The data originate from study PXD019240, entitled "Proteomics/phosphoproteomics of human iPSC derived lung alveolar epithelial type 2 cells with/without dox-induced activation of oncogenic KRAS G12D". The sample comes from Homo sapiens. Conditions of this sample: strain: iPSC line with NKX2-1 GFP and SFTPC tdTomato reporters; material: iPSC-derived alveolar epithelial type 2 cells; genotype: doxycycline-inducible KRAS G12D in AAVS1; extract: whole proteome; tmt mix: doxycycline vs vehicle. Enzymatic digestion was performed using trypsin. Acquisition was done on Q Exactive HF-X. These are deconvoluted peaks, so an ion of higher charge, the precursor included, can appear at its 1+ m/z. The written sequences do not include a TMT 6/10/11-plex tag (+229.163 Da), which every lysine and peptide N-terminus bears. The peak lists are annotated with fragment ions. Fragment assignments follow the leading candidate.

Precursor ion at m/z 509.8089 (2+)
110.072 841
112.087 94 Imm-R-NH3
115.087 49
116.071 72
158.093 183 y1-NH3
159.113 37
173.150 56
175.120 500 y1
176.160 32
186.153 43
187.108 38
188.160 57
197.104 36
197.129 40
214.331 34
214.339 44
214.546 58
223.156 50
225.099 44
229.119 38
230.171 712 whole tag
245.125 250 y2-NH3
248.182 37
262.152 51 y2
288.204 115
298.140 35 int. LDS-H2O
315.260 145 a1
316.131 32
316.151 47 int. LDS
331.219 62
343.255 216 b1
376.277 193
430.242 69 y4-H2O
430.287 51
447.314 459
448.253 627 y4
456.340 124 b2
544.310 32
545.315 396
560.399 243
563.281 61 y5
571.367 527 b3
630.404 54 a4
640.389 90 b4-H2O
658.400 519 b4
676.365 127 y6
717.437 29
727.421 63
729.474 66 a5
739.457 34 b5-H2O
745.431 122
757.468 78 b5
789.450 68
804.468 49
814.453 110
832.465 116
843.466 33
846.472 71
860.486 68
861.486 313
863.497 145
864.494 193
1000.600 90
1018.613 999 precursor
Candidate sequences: {"LLDSVSR": "98%"}
Monoisotopic mass: 1017.6021 Da
Mass error: +1.1 ppm
Organism: Homo sapiens
Measured neutral mass: 1017.603 Da